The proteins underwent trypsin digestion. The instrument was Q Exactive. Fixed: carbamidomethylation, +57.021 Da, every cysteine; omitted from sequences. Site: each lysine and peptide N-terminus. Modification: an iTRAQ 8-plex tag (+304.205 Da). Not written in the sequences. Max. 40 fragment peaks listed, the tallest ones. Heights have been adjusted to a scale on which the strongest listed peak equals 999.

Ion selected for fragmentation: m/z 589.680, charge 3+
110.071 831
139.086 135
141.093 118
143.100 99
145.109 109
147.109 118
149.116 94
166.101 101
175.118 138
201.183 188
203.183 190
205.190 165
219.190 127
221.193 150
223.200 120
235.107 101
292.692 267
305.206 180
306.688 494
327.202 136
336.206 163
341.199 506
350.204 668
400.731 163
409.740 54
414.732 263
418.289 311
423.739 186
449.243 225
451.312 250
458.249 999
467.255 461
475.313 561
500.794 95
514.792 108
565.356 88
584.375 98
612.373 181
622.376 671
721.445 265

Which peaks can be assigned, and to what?
451.31: y1 +K
565.36: y2 +N
622.38: y3 +G
721.45: y4 +V
418.29: b1 +L
475.31: b2 +G
612.37: b3 +H
306.69: b3++
350.20: b4++ +S
423.74: b5++ +F
467.26: b6++ +S
341.20: b4-H2O++
414.73: b5-H2O++
458.25: b6-H2O++
514.79: b7-H2O++
584.38: a3
235.11: int. SF
110.07: immonium H

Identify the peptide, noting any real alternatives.
LGHSFSLVGNK, 99%

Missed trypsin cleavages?
No missed sites.

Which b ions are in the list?
b1, b2, b3, b4, b5 and b6.

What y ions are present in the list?
y1, y2, y3 and y4.